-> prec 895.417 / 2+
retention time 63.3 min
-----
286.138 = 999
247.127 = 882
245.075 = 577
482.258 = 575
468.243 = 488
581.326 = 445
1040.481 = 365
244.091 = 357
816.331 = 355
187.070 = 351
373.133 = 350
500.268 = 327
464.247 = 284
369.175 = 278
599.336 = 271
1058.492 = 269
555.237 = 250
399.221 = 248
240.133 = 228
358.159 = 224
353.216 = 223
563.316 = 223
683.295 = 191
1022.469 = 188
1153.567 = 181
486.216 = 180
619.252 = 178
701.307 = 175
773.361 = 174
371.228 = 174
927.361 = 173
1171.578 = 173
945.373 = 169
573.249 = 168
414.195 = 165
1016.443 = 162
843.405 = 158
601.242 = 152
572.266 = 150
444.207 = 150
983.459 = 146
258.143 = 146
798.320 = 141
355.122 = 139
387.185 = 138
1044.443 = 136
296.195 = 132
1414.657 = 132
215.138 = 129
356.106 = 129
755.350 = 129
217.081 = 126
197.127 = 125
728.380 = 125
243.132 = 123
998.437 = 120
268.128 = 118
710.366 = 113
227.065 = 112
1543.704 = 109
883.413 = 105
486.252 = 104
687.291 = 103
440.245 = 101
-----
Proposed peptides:
- EGVITVEDGTGLQDELD, probability 0.99
Modified residues: none
Calculated mass: 1788.8265 Da
Share of listed intensity explained: 64%
Bonds covered: 11 of 16
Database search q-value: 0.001
Precursor neutral mass: 1788.819 Da
Peptide ends: one end was not made by the enzyme
Stretches of unproven order: E1-G2, G9-G11, Q13-D14, L16-D17
Fragment ions: 247.127 (y2+), 619.252 (y5+), 187.070 (b2+), 286.138 (b3+), 399.221 (b4+), 500.268 (b5+), 599.336 (b6+), 728.380 (b7+), 843.405 (b8+), 1058.492 (b11+), 1171.578 (b12+), 1414.657 (b14+), 1543.704 (b15+), 358.159 (y3-H2O+), 601.242 (y5-H2O+), 1044.443 (y10-H2O+), 268.128 (b3-H2O+), 482.258 (b5-H2O+), 581.326 (b6-H2O+), 710.366 (b7-H2O+), 983.459 (b10-H2O+), 1040.481 (b11-H2O+), 1153.567 (b12-H2O+), 258.143 (a3+), 371.228 (a4+), 197.127 (int IT-H2O), 215.138 (int IT), 217.081 (int ED-CO), 227.065 (int ED-H2O), 243.132 (int EL), 244.091 (int QD), 245.075 (int ED), 355.122 (int QDE-H2O), 373.133 (int QDE), 414.195 (int GLQD), 486.216 (int LQDE)

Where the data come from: Protein cleavage by trypsin. Run on Orbitrap Fusion Lumos, fragmented with HCD.